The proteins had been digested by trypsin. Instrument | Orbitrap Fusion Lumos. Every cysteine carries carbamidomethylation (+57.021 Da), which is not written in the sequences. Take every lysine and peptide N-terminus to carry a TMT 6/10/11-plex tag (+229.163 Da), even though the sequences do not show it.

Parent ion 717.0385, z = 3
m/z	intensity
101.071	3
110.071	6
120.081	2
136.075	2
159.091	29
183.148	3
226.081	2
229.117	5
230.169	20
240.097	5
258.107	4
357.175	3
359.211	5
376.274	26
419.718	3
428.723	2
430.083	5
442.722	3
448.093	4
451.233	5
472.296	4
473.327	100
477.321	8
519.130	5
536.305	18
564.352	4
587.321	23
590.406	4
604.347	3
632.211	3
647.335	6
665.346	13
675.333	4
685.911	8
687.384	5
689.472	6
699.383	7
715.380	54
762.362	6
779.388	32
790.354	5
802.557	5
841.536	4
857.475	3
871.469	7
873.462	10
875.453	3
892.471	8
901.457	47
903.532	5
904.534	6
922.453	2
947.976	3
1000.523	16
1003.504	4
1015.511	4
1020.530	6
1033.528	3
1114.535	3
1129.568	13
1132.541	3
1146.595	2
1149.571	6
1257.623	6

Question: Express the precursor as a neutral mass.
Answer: Using (m/z − 1.00728) × 3, the mass is 2148.094 Da.

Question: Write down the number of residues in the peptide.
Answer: Its length is 13 residues.

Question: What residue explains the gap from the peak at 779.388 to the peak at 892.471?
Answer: The spacing comes out at 113.083. That corresponds to leucine or isoleucine (L/I), residue mass 113.084.

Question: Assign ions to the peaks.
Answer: y1 at 376.274; y2 at 536.305; y3 at 665.346; y4 at 779.388; y5 at 892.471; y6 at 1020.530; y7 at 1149.571; b1 at 359.211; b2 at 472.296; b3 at 587.321; b4 at 715.380; b5 at 901.457; b6 at 1000.523; b7 at 1129.568; b8 at 1257.623; y3-H2O at 647.335; y4-NH3 at 762.362; y5-NH3 at 875.453; y6-NH3 at 1003.504; y7-NH3 at 1132.541; a4 at 687.384; a5 at 873.462; int. LD at 229.117; int. EQ-H2O at 240.097; int. EQ at 258.107; int. LDQ at 357.175; imm. Q at 101.071; imm. W at 159.091; intact tag at 230.169

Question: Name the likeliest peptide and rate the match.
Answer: ELDQWVEQLNECK (confidence 99%)

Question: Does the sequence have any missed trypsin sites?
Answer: None were missed.

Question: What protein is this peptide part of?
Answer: Serine/threonine-protein phosphatase (PPP2CB, A0ABI7YU98), residues 9 to 21.